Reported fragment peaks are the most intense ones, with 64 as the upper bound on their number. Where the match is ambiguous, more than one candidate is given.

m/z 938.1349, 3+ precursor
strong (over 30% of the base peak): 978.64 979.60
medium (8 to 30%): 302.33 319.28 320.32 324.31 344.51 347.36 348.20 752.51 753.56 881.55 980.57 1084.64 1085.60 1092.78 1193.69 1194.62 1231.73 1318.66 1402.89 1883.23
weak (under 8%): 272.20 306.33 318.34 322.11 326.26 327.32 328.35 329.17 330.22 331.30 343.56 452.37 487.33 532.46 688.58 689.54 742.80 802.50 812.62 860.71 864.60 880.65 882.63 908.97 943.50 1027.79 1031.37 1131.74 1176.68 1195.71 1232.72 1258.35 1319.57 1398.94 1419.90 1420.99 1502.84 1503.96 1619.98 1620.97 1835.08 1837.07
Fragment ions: 688.58 [y10-H2O++], 752.51 [y4], 753.56 [y4 isotope], 864.60 [y5-NH3], 880.65 [b4], 881.55 [y5], 882.63 [y5 isotope], 908.97 [b13-H2O++], 978.64 [y6], 979.60 [y6 isotope], 1084.64 [b6], 1085.60 [b6 isotope], 1092.78 [y7], 1176.68 [y8-NH3], 1193.69 [y8], 1194.62 [y8 isotope], 1231.73 [b7], 1232.72 [b7 isotope], 1318.66 [b8], 1319.57 [b8 isotope], 1419.90 [b9], 1502.84 [b10-H2O], 1619.98 [b11], 1835.08 [b13]
Possible peptides:
1. [iTRAQ8plex]-LEW[Dioxidation]DGFFSTTVTNPEPM[Oxidation]GK[iTRAQ8plex] (confidence 0.75)
2. [iTRAQ8plex]-LEW[Dioxidation]DGFFSTTVTNPEP[Oxidation]MGK[iTRAQ8plex] (confidence 0.10)
Positional isomers that this scan does not fully resolve.
Observed mass: 2811.383 Da

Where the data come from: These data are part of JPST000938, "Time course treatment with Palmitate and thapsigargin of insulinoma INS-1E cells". The sample was obtained from Rattus rattus. The sample: material: INS-1E insulinoma cells; strain: INS-1E. The digest was prepared with trypsin. The mass spectrometer used was LTQ Orbitrap Velos, with CID as the fragmentation method. Fragment masses are of low resolution, good to about 0.5 m/z.